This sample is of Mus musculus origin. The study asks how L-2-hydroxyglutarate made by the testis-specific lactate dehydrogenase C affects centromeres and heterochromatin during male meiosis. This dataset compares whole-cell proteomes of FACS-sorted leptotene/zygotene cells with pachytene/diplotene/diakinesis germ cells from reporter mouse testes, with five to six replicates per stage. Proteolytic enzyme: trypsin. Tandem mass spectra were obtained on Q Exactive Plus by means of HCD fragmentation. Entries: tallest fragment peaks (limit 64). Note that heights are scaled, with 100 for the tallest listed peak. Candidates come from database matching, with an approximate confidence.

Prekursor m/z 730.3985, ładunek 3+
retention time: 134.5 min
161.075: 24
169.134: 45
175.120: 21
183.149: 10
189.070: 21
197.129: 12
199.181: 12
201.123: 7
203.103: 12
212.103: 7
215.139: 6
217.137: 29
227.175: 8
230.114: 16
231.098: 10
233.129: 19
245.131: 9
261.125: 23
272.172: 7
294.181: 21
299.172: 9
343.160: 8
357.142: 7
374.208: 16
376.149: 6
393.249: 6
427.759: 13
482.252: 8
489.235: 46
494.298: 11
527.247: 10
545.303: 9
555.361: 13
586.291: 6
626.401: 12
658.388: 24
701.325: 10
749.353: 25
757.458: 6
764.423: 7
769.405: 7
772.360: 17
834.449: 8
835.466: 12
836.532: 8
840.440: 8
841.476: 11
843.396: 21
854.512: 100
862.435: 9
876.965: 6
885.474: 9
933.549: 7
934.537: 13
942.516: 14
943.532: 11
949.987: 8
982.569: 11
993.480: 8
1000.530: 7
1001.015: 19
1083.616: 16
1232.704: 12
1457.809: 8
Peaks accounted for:
175.12: y1
217.14: a2
245.13: b2
374.21: int. PYL
376.15: int. DPY
427.76: y7++
489.24: int. PYLD
545.30: y4
586.29: int. PYLDP
658.39: y5
749.35: int. PYLDPY
757.46: y6
834.45: y14-NH3++
854.51: y7
982.57: y8
993.48: b8
1083.62: y9
Sequence: LMPYLDPYITQPVIQIER
Assignment confidence: near certain
PTMs: none
Precursor error: +6.1 ppm
Explained intensity: 38%
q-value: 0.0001
From protein: Phosphoinositide 3-kinase regulatory subunit 4 (Pik3r4, Q8VD65)
Residues: 695-712
Taxon: Mus musculus
Observed mass: 2188.174 Da
Stretches of unproven order: L1-M2, P3-Y8, Q15-E17